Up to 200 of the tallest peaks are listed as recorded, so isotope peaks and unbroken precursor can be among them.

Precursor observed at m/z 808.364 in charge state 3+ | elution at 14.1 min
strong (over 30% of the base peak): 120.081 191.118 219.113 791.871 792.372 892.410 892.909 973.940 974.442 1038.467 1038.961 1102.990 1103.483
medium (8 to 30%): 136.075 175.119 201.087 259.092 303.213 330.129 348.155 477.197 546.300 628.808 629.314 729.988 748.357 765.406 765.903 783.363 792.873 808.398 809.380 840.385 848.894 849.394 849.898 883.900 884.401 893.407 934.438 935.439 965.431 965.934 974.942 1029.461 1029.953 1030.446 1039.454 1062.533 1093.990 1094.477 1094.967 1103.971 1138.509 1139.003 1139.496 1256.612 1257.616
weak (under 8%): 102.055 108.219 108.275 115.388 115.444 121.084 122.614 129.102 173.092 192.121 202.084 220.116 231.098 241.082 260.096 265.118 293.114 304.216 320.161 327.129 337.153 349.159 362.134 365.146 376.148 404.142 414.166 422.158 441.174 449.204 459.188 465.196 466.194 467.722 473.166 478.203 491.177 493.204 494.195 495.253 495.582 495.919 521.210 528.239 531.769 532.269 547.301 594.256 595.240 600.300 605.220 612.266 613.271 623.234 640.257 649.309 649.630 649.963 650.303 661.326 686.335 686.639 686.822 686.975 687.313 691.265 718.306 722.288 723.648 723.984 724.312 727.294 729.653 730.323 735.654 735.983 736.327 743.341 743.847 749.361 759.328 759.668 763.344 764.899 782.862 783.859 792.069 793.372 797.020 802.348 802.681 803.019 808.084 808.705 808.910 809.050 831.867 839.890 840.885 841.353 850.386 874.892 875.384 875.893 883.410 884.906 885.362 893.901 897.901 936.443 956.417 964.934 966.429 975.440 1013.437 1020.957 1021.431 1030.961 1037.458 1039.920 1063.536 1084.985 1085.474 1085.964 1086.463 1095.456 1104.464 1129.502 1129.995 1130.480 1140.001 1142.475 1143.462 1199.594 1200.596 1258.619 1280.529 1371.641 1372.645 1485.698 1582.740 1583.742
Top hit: FAEEYSNPNDGHKWSDNEKR
Conf.: 0.99
Other contenders: none close
Mods: none | Explained intensity: 83% | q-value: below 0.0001 | Source protein: Sulfatase (Amuc_1755, B2UML7) | Position in protein: 303-322 | Measured neutral mass: 2422.070 Da
Interpreted peaks:
m/z 791.871: y13(2+)
m/z 892.410: y15(2+)
m/z 120.081: F immonium
m/z 792.372: y13(2+) iso1
m/z 974.442: y16(2+) iso1
m/z 973.940: y16(2+)
m/z 892.909: y15(2+) iso1
m/z 219.113: b2
m/z 191.118: a2
m/z 1103.483: y18(2+) iso1
m/z 1038.961: y17(2+) iso1
m/z 1102.990: y18(2+)
m/z 1038.467: y17(2+)
m/z 934.438: y7
m/z 974.942: y16(2+) iso2
m/z 848.894: y14(2+)
m/z 348.155: b3
m/z 849.394: y14(2+) iso1
m/z 893.407: y15(2+) iso2
m/z 1094.477: y18-NH3(2+)
m/z 1139.003: y19(2+) iso1
m/z 792.873: y13(2+) iso2
m/z 1039.454: y17(2+) iso2
m/z 546.300: y4
m/z 1029.953: y17-NH3(2+)
m/z 1138.509: y19(2+)
m/z 1256.612: y10
m/z 748.357: y6
m/z 259.092: EE internal
m/z 175.119: y1
m/z 477.197: b4
m/z 303.213: y2
m/z 783.363: y13-NH3(2+)
m/z 965.431: y16-NH3(2+)
m/z 1029.461: y17-H2O(2+)
m/z 883.900: y15-NH3(2+)
m/z 1062.533: y8
m/z 628.808: y10(2+)
m/z 330.129: AEE internal
m/z 201.087: AE internal
m/z 136.075: Y immonium
m/z 935.439: y7 iso1
m/z 1257.616: y10 iso1
m/z 1139.496: y19(2+) iso2
m/z 965.934: y16-NH3(2+) iso1
m/z 1030.446: y17-NH3(2+) iso1
m/z 884.401: y15-NH3(2+) iso1
m/z 840.385: y14-NH3(2+)
m/z 629.314: y10(2+) iso1
m/z 849.898: y14(2+) iso2
m/z 782.862: y13-H2O(2+)
m/z 964.934: y16-H2O(2+)
m/z 975.440: y16(2+) iso3
m/z 612.266: a5
m/z 220.116: b2 iso1
m/z 840.885: y14-NH3(2+) iso1
m/z 102.055: E immonium
m/z 749.361: y6 iso1
m/z 649.309: PNDGHK internal
m/z 1063.536: y8 iso1
m/z 231.098: EE-CO internal
m/z 241.082: EE-H2O internal
m/z 743.341: y12(2+)
m/z 449.204: a4
m/z 404.142: EEY-H2O internal
m/z 1129.995: y19-NH3(2+)
m/z 422.158: EEY internal
m/z 327.129: PND internal
m/z 192.121: a2 iso1
m/z 1582.740: y13
m/z 121.084: F immonium iso1
m/z 783.859: y13-NH3(2+) iso1
m/z 531.769: y8(2+)
m/z 883.410: y15-H2O(2+)
m/z 521.210: PNDGH internal
m/z 547.301: y4 iso1
m/z 173.092: AE-CO internal
m/z 661.326: y5
m/z 1199.594: y9
m/z 893.901: y15(2+) iso3
m/z 640.257: b5
m/z 735.983: y18(3+) iso1
m/z 802.681: prec-H2O(3+) iso1
m/z 966.429: y16-NH3(2+) iso2
m/z 803.019: prec-H2O(3+) iso2
m/z 478.203: b4 iso1
m/z 320.161: a3
m/z 349.159: b3 iso1
m/z 459.188: b4-H2O
m/z 1371.641: y11
m/z 802.348: prec-H2O(3+)
m/z 793.372: y13(2+) iso3
m/z 743.847: y12(2+) iso1
m/z 735.654: y18(3+)
m/z 1258.619: y10 iso2
m/z 1140.001: y19(2+) iso3
m/z 884.906: y15-NH3(2+) iso2
m/z 1129.502: y19-H2O(2+)
m/z 600.300: y9(2+)
m/z 1583.742: y13 iso1
m/z 839.890: y14-H2O(2+)
m/z 293.114: EY internal
m/z 1200.596: y9 iso1
m/z 265.118: EY-CO internal
m/z 365.146: YSN internal
m/z 936.443: y7 iso2
m/z 467.722: y7(2+)
m/z 304.216: y2 iso1
m/z 532.269: y8(2+) iso1
m/z 1372.645: y11 iso1
m/z 260.096: EE internal iso1
m/z 613.271: a5 iso1
m/z 441.174: NPND internal
m/z 727.294: b6

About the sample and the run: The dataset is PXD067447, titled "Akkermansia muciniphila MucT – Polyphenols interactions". Species sampled: Akkermansia muciniphila ATCC BAA-835. Experimental condition: strain: MucT (ATCC BAA-835); material: cells; medium: basal medium; treatment: vehicle control; time: 12 h. The sample was digested using trypsin. MS instrument: Orbitrap Exploris 480 | fragmentation: HCD.